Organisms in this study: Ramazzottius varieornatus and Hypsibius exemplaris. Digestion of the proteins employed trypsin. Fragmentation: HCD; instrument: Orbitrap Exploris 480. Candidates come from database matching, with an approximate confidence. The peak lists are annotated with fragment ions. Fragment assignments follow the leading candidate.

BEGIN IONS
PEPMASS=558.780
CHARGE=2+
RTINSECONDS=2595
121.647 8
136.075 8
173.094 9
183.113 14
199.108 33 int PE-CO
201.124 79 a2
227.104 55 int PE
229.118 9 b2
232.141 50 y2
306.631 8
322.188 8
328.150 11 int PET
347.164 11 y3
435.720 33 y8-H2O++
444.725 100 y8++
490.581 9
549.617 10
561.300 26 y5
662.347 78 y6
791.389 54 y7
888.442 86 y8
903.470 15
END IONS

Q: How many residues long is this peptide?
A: Its length is 10 residues.

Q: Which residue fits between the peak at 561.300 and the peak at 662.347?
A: The difference is 101.047, which corresponds to threonine (T), residue mass 101.048.

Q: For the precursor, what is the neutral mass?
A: Neutral mass: 1115.545 Da; formula: (m/z − 1.00728) × 2.

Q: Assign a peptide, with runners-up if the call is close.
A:
1. EVPETTIDGR - confident

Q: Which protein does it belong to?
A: Fatty acid-binding protein, heart (BV898_06945, A0A1W0WV62, Hypsibius exemplaris), residues 71 to 80.

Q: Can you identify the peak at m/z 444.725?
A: Peak m/z 444.725 -> y8++: the last 8 residues (PETTIDGR), charge 2+.